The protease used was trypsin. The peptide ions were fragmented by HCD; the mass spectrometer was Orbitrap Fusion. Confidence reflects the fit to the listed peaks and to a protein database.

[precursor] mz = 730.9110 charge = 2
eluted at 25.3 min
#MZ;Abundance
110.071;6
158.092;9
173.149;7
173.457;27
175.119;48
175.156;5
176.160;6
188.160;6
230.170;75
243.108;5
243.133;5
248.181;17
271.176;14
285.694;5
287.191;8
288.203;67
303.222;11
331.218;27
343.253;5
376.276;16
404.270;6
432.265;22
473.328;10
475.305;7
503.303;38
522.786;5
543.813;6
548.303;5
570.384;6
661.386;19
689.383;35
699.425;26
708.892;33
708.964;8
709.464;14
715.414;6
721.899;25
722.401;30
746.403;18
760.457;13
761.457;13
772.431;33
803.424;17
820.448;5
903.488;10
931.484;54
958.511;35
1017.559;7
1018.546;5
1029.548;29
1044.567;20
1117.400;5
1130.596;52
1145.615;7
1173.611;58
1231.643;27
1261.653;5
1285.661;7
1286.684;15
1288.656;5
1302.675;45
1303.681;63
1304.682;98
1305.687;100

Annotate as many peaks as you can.
158.09 (y1-17), 175.12 (y1), 230.17 (whole tag), 243.11 (internal-GGQ), 243.13 (internal-LE), 271.18 (y2-17), 288.20 (y2), 303.22 (a1), 331.22 (b1), 404.27 (a2), 432.27 (b2), 475.31 (a3), 503.30 (b3), 689.38 (b4), 715.41 (y6), 721.90 (p-18(2+)), 722.40 (p-18(2+) M+1), 746.40 (b5), 772.43 (y7), 803.42 (b6), 903.49 (a7), 931.48 (b7), 958.51 (y8), 1029.55 (y9), 1044.57 (b8), 1130.60 (y10), 1145.62 (a9), 1173.61 (b9), 1286.68 (b10)

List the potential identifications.
[TMT6plex]-TTAWGGQLELR
ID confidence: almost certain
Alternatives: nothing close
Another precursor seems to contribute: [TMT6plex]-GNFLVPPEK[TMT6plex] [z=2] - 376.28 (y1), 548.30 (b3), 661.39 (b4), 699.43 (y4), 760.46 (b5)